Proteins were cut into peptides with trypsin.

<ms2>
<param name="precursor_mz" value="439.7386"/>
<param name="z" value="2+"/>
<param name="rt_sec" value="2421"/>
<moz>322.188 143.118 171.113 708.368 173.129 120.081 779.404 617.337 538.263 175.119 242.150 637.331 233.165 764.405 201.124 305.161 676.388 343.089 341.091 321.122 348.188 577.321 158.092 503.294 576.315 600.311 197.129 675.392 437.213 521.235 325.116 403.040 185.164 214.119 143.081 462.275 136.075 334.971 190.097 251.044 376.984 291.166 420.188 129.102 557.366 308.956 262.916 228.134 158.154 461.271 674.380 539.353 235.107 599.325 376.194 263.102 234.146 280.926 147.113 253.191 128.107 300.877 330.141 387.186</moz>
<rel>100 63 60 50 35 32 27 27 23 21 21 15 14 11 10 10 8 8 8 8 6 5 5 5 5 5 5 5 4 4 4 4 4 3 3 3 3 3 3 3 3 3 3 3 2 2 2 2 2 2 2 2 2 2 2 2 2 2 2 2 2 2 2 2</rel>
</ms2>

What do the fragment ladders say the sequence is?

The neutral mass of the precursor (m/z 439.7386, 2+) is 877.463 Da.

y series, reading in from the C-terminus, initial value water plus a proton (19.018):
y1 175.119: +156.101 = R
y2 322.188: +147.069 = F
y3 437.213: +115.025 = D
y4 538.263: +101.050 = T
y5 637.331: +99.068 = V
y6 708.368: +71.037 = A
y7 779.404: +71.036 = A
Step from the last y ion to MH+: 99.07 = V

b series, reading in from the N-terminus, initial value a proton (1.007):
b2 171.113: +170.106 = a gap consistent with A + V, or G + L/I
b3 242.150: +71.037 = A

Matched peptide: VAAVTDFR. Calculated mass: 877.466 Da.

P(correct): 0.99
Annotation: immonium F at 120.081 | int. AA at 143.081 | a2 at 143.118 | y1-NH3 at 158.092 | b2 at 171.113 | int. VT-CO at 173.129 | y1 at 175.119 | int. VT at 201.124 | int. DF-CO at 235.107 | b3 at 242.150 | int. DF at 263.102 | y2-NH3 at 305.161 | y2 at 322.188 | int. AVTD at 387.186 | y3-NH3 at 420.188 | y3 at 437.213 | y4-NH3 at 521.235 | y4 at 538.263 | y5 at 637.331 | y6 at 708.368 | y7 at 779.404